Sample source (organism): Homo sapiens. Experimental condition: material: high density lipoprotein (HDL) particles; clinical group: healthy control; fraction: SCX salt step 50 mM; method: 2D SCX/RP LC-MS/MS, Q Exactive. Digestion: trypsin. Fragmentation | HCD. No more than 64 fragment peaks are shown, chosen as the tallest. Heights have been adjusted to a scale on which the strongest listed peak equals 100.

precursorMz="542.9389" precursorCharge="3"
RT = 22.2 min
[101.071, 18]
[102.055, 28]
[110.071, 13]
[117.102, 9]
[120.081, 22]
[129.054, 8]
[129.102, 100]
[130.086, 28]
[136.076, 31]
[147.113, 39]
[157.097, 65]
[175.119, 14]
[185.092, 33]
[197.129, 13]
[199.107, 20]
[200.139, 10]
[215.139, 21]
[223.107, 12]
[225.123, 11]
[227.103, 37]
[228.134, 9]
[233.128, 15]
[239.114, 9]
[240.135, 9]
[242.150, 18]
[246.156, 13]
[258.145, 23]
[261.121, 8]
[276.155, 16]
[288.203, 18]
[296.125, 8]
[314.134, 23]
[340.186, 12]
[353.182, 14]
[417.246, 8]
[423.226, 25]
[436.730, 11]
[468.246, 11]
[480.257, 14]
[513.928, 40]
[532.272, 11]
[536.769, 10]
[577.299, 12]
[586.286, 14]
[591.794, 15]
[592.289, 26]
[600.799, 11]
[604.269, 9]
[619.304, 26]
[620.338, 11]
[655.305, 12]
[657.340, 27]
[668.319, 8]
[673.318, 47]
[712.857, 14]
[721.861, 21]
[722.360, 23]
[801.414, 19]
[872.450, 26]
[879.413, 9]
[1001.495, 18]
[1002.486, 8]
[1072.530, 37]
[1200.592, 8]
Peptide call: SPELQAEAKSYFEK 0.99
Modified residues: none | Chemical formula: C73H111N17O25 | Matched intensity: 75% | Bond coverage: 13 of 13 | From protein: Apolipoprotein A-II (APOA2, P02652) | Residues: 54-67 | Species: Homo sapiens | Neutral mass: 1625.795 Da | Residues whose order the peaks leave open: none
What each peak is: 101.071 Q immonium | 102.055 E immonium | 120.081 F immonium | 129.102 y1-H2O | 130.086 y1-NH3 | 136.076 Y immonium | 147.113 y1 | 157.097 a2 | 185.092 b2 | 199.107 int. PE-CO | 200.139 int. AK | 227.103 int. PE | 242.150 int. LQ | 258.145 y2-H2O | 276.155 y2 | 296.125 b3-H2O | 314.134 b3 | 340.186 int. PEL | 423.226 y3 | 436.730 y7^2+ | 468.246 int. PELQ | 513.928 y13^3+ | 536.769 y9^2+ | 586.286 y4 | 591.794 y10-H2O^2+ | 592.289 y10-NH3^2+ | 600.799 y10^2+ | 655.305 y5-H2O | 657.340 y11^2+ | 673.318 y5 | 712.857 y12-H2O^2+ | 721.861 y12^2+ | 722.360 y12^2+ M+1 | 801.414 y6 | 872.450 y7 | 1001.495 y8 | 1072.530 y9 | 1200.592 y10